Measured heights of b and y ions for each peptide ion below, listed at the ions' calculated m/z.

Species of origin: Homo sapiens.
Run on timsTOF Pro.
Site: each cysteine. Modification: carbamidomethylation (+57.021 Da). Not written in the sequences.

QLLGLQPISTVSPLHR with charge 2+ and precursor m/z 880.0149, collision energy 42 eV
MZ:312.178 | h:60.0 | ann:y2,
MZ:355.234 | h:56.3 | ann:b3,
MZ:412.255 | h:74.2 | ann:b4,
MZ:522.315 | h:40.5 | ann:y4,
MZ:525.340 | h:90.5 | ann:b5,
MZ:609.347 | h:37.9 | ann:y5,
MZ:653.398 | h:46.9 | ann:b6,
MZ:750.451 | h:51.1 | ann:b7,
MZ:809.463 | h:30.5 | ann:y7,
MZ:863.535 | h:36.3 | ann:b8,
MZ:896.495 | h:36.8 | ann:y8,
MZ:1009.579 | h:27.9 | ann:y9,
MZ:1106.632 | h:100.0 | ann:y10,
MZ:1234.690 | h:41.1 | ann:y11,
MZ:1237.715 | h:31.1 | ann:b12,
MZ:1347.774 | h:60.5 | ann:y12

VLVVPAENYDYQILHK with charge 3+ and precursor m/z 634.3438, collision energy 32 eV
MZ:213.160 | h:20.2 | ann:b2,
MZ:312.228 | h:52.2 | ann:b3,
MZ:510.340 | h:56.3 | ann:y4,
MZ:638.398 | h:46.1 | ann:y5,
MZ:661.822 | h:39.7 | ann:y10^2+,
MZ:745.867 | h:100.0 | ann:y12^2+,
MZ:795.402 | h:31.6 | ann:y13^2+,
MZ:801.462 | h:60.3 | ann:y6,
MZ:916.489 | h:26.7 | ann:y7,
MZ:1079.552 | h:29.6 | ann:y8,
MZ:1322.638 | h:19.0 | ann:y10

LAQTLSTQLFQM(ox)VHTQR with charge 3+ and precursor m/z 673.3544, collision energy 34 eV
MZ:313.187 | h:30.8 | ann:b3,
MZ:404.225 | h:100.0 | ann:y3,
MZ:414.235 | h:33.2 | ann:b4,
MZ:531.761 | h:41.4 | ann:y8^2+,
MZ:541.284 | h:27.1 | ann:y4,
MZ:588.303 | h:34.3 | ann:y9^2+,
MZ:640.353 | h:26.4 | ann:y5,
MZ:652.332 | h:30.8 | ann:y10^2+,
MZ:702.856 | h:31.5 | ann:y11^2+,
MZ:715.398 | h:32.2 | ann:b7,
MZ:746.372 | h:54.1 | ann:y12^2+,
MZ:787.388 | h:33.2 | ann:y6,
MZ:802.914 | h:28.8 | ann:y13^2+,
MZ:853.438 | h:47.3 | ann:y14^2+,
MZ:915.447 | h:20.5 | ann:y7,
MZ:917.467 | h:33.9 | ann:y15^2+,
MZ:952.986 | h:22.3 | ann:y16^2+,
MZ:1062.515 | h:21.2 | ann:y8,
MZ:1175.599 | h:43.5 | ann:y9,
MZ:1303.658 | h:36.6 | ann:y10

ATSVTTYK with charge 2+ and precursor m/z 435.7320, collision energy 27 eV
MZ:310.176 | h:34.0 | ann:y2,
MZ:411.224 | h:28.7 | ann:y3,
MZ:512.271 | h:76.0 | ann:y4,
MZ:611.340 | h:33.1 | ann:y5,
MZ:698.372 | h:100.0 | ann:y6,
MZ:799.420 | h:35.2 | ann:y7

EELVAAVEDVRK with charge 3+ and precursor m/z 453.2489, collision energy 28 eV
MZ:372.177 | h:64.6 | ann:b3,
MZ:373.214 | h:69.7 | ann:y6^2+,
MZ:402.282 | h:56.5 | ann:y3,
MZ:471.245 | h:37.4 | ann:b4,
MZ:493.785 | h:84.9 | ann:y9^2+,
MZ:517.309 | h:39.4 | ann:y4,
MZ:646.352 | h:100.0 | ann:y5,
MZ:745.420 | h:56.1 | ann:y6,
MZ:816.457 | h:75.2 | ann:y7,
MZ:887.495 | h:62.1 | ann:y8,
MZ:986.563 | h:46.0 | ann:y9

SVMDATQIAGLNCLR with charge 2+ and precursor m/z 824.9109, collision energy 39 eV
MZ:288.203 | h:11.3 | ann:y2,
MZ:318.148 | h:24.0 | ann:b3,
MZ:433.175 | h:20.0 | ann:b4,
MZ:448.234 | h:20.7 | ann:y3,
MZ:504.212 | h:15.2 | ann:b5,
MZ:562.277 | h:24.2 | ann:y4,
MZ:605.260 | h:10.3 | ann:b6,
MZ:675.361 | h:13.4 | ann:y5,
MZ:732.382 | h:88.9 | ann:y6,
MZ:733.319 | h:14.0 | ann:b7,
MZ:803.419 | h:100.0 | ann:y7,
MZ:846.403 | h:16.4 | ann:b8,
MZ:916.503 | h:22.6 | ann:y8,
MZ:917.440 | h:11.4 | ann:b9,
MZ:974.461 | h:18.3 | ann:b10,
MZ:1044.562 | h:34.0 | ann:y9,
MZ:1087.545 | h:7.9 | ann:b11,
MZ:1145.609 | h:18.4 | ann:y10,
MZ:1201.588 | h:1.9 | ann:b12,
MZ:1216.647 | h:12.4 | ann:y11,
MZ:1331.674 | h:15.7 | ann:y12,
MZ:1462.714 | h:1.8 | ann:y13,
MZ:1474.703 | h:2.8 | ann:b14

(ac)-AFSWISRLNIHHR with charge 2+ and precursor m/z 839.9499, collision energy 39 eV
MZ:348.155 | h:52.7 | ann:b3,
MZ:676.364 | h:86.3 | ann:y5,
MZ:734.351 | h:100.0 | ann:b6,
MZ:789.448 | h:53.4 | ann:y6,
MZ:945.549 | h:21.2 | ann:y7,
MZ:1032.581 | h:55.5 | ann:y8,
MZ:1331.744 | h:46.6 | ann:y10

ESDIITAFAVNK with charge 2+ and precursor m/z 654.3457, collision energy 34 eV
MZ:332.109 | h:100.0 | ann:b3,
MZ:649.367 | h:61.5 | ann:y6,
MZ:750.414 | h:40.0 | ann:y7,
MZ:863.499 | h:64.6 | ann:y8,
MZ:976.583 | h:49.2 | ann:y9,
MZ:1178.642 | h:64.6 | ann:y11

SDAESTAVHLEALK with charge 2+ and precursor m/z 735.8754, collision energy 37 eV
MZ:274.103 | h:96.0 | ann:b3,
MZ:403.146 | h:100.0 | ann:b4,
MZ:710.420 | h:82.5 | ann:y6,
MZ:809.488 | h:65.9 | ann:y7,
MZ:880.525 | h:64.3 | ann:y8,
MZ:898.390 | h:79.3 | ann:b9,
MZ:981.573 | h:50.8 | ann:y9,
MZ:1068.605 | h:45.2 | ann:y10,
MZ:1197.647 | h:47.6 | ann:y11,
MZ:1211.554 | h:23.0 | ann:b12

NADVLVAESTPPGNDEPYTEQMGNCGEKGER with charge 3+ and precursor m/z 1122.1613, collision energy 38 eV
MZ:513.267 | h:59.2 | ann:b5,
MZ:612.335 | h:46.0 | ann:b6,
MZ:683.372 | h:37.5 | ann:b7,
MZ:748.317 | h:6.6 | ann:y13^2+,
MZ:899.447 | h:72.4 | ann:b9,
MZ:1000.495 | h:24.3 | ann:b10,
MZ:1134.468 | h:89.5 | ann:y20^2+,
MZ:1182.995 | h:53.3 | ann:y21^2+,
MZ:1233.518 | h:43.4 | ann:y22^2+,
MZ:1277.034 | h:65.1 | ann:y23^2+,
MZ:1341.556 | h:81.6 | ann:y24^2+,
MZ:1377.074 | h:100.0 | ann:y25^2+,
MZ:1426.609 | h:67.8 | ann:y26^2+

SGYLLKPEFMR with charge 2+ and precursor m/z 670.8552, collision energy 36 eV
MZ:306.159 | h:32.6 | ann:y2,
MZ:308.124 | h:66.5 | ann:b3,
MZ:421.208 | h:54.9 | ann:b4,
MZ:453.228 | h:26.5 | ann:y3,
MZ:534.292 | h:20.0 | ann:b5,
MZ:679.323 | h:100.0 | ann:y5,
MZ:807.418 | h:19.5 | ann:y6,
MZ:920.502 | h:65.1 | ann:y7,
MZ:1033.586 | h:87.0 | ann:y8

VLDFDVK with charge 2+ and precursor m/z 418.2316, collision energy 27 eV
MZ:246.181 | h:65.2 | ann:y2,
MZ:328.187 | h:38.5 | ann:b3,
MZ:361.208 | h:70.4 | ann:y3,
MZ:475.255 | h:100.0 | ann:b4,
MZ:508.277 | h:52.6 | ann:y4,
MZ:590.282 | h:48.9 | ann:b5,
MZ:623.304 | h:67.4 | ann:y5,
MZ:736.388 | h:65.2 | ann:y6